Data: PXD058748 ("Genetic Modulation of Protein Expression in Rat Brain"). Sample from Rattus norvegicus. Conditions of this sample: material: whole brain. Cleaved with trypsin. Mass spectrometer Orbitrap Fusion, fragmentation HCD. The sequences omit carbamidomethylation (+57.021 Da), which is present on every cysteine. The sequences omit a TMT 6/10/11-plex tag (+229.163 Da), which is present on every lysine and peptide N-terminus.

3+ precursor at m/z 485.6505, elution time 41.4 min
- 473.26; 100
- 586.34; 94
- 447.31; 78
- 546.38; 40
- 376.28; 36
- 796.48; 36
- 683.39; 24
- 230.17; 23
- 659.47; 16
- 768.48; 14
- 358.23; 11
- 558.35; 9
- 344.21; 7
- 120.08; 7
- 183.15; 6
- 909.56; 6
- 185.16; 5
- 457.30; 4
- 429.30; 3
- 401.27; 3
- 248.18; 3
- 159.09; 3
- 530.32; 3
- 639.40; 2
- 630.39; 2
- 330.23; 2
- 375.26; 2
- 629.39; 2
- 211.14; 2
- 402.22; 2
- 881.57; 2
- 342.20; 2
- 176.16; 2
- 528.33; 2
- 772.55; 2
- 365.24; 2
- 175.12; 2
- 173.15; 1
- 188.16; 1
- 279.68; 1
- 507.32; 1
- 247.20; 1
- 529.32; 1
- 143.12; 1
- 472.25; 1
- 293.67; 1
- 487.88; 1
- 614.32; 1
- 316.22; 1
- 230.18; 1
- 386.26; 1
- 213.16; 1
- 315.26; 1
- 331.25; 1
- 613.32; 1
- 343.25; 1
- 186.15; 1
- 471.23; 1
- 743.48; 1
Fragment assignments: internal LP-28 (183.15), internal LV-28 (185.16), internal LP (211.14), internal LV (213.16), intact tag (230.17), y4(2+) (330.23), b1 (358.23), y1 (376.28), y2-18 (429.30), y2 (447.31), b2 (473.26), y3 (546.38), a3 (558.35), b3 (586.34), y4 (659.47), b4 (683.39), a5 (768.48), y5 (772.55), b5 (796.48), a6 (881.57), b6 (909.56)
Putative peptide: QDLPILVAK
Est. probability: 0.99
Runners-up: none
Calculated mass: 1453.9274 Da; Bond coverage: 8 of 8; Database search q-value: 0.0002; Protein match: Neurocan core protein (Ncan, P55067); Location: 88-96; Neutral mass: 1453.930 Da; Residues whose order the peaks leave open: none